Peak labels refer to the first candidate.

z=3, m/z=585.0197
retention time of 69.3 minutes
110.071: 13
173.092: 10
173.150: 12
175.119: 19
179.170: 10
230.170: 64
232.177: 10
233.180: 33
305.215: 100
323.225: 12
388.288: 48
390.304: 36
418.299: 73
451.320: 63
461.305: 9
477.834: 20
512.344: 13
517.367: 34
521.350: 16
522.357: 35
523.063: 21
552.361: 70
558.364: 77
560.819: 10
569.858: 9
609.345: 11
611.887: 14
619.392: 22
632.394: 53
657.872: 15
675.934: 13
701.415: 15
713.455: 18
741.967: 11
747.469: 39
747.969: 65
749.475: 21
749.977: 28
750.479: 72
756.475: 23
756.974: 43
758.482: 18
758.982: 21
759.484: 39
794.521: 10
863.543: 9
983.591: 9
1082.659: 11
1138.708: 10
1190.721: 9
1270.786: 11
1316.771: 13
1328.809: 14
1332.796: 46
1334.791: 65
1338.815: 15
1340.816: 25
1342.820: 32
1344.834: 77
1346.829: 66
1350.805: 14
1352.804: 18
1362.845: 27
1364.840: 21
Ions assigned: {"451.320": "y1 +K[TMTpro]", "522.357": "y2 +A", "477.834": "y3²⁺ +K[TMTpro]", "418.299": "b1 +[TMTpro]-L", "517.367": "b2 +V", "632.394": "b3 +D", "512.344": "y4-H3PO4²⁺", "1138.708": "y5-H3PO4", "569.858": "y5-H3PO4²⁺", "619.392": "y6-H3PO4²⁺", "701.415": "b4-H3PO4", "390.304": "a1", "552.361": "p-H3PO4³⁺", "305.215": "whole tag"}
Call: [TMTpro]-LVDS[Phospho]K[TMTpro]AK[TMTpro]
Probability correct: 99%
Next best: none
Modified residues: a TMTpro tag on the N-terminus, phosphorylation on S4, a TMTpro tag on K5 and a TMTpro tag on K7
Calculated monoisotopic mass: 1752.0368 Da
Bond coverage: 6 of 6
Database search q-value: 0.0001
Source protein: Dual specificity mitogen-activated protein kinase kinase 7 (MAP2K7, O14733)
Species: Homo sapiens
Neutral mass: 1752.037 Da
Order not shown by the fragments: none

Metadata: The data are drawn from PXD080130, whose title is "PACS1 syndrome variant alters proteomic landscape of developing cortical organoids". Sample from Homo sapiens. The protease used was trypsin. Data were collected with HCD fragmentation on Orbitrap Fusion Lumos.